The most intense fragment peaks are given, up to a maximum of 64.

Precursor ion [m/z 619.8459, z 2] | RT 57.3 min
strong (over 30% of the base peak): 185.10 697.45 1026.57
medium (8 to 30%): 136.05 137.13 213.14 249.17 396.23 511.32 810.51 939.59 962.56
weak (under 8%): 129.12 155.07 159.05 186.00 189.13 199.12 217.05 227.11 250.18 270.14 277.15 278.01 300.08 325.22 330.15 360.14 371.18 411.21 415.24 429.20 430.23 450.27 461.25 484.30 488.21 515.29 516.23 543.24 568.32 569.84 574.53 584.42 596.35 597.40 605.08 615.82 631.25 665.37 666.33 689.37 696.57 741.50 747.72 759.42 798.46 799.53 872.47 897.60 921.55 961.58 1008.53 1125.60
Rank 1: LVSELWDAGIK(+8)
Match probability: 0.99
Mods: a heavy SILAC label on K11
Precursor mass error: -2.0 ppm
Intensity explained: 60%
Backbone bonds with an ion: 9 of 10
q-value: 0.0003
Species: Homo sapiens
Order not fixed by the main ion series: G9-I10
Labelled peaks: y1 (155.07) | y3 (325.22) | y4 (396.23) | y5 (511.32) | y6 (697.45) | y7 (810.51) | y8 (939.59) | y9 (1026.57) | y10 (1125.60) | b2 (213.14) | b4 (429.20) | y8-H2O (921.55) | y9-H2O (1008.53) | b4-H2O (411.21) | a2 (185.10) | imm(W) (159.05)

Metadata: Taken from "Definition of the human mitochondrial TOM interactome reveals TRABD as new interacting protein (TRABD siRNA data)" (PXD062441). Sample: Homo sapiens. Conditions of this sample: strain: HEK293 Flp-In T-REx; material: whole cell lysate; medium: SILAC DMEM high glucose with 10% dialyzed FBS; time: 72 h after siRNA transfection; silac mix: TRABD siRNA versus non-targeting siRNA. Protein digestion was performed with trypsin. Tandem mass spectra were obtained on Orbitrap Ascend by means of HCD fragmentation. Expect fragment mass errors of up to 0.5 m/z.